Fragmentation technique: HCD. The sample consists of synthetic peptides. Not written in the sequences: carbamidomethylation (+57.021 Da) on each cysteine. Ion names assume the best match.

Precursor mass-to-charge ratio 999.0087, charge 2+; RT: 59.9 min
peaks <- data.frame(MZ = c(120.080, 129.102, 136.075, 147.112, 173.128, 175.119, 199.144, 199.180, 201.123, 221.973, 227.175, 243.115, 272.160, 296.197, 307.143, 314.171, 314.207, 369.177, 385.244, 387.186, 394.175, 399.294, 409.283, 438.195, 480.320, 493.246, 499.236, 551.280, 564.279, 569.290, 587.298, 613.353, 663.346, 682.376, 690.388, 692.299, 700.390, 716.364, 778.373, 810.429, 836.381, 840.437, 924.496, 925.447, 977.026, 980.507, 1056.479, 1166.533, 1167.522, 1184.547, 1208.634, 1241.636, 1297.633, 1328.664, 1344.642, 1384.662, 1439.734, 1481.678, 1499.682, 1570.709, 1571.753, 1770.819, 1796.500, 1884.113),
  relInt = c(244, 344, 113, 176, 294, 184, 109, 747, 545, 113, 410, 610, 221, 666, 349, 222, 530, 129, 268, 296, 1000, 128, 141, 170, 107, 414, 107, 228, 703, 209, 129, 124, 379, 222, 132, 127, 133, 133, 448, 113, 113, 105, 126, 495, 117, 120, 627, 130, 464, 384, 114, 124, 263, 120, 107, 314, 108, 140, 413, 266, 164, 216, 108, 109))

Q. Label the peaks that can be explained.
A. y1 at 147.112; y2 at 307.143; y3 at 394.175; y4 at 493.246; y5 at 564.279; y6 at 663.346; y7 at 778.373; y8 at 925.447; y9 at 1056.479; y10 at 1184.547; y11 at 1297.633; y12 at 1384.662; y13 at 1499.682; y14 at 1570.709; y16 at 1770.819; b2 at 227.175; b3 at 314.207; b6 at 613.353; b7 at 700.390; y1-H2O at 129.102; y10-H2O at 1166.533; y10-NH3 at 1167.522; y13-H2O at 1481.678; b3-H2O at 296.197; b4-H2O at 409.283; b5-H2O at 480.320; b7-H2O at 682.376; b9-NH3 at 924.496; a2 at 199.180; internal-IS-CO at 173.128; internal-IS at 201.123; internal-SLA at 272.160; internal-ISLA at 385.244; internal-SLAD at 387.186; immonium F at 120.080

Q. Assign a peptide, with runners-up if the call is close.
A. {"IISLADSLQMFDVAVSCK": "99%"}

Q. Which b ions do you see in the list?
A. b2, b3, b6 and b7.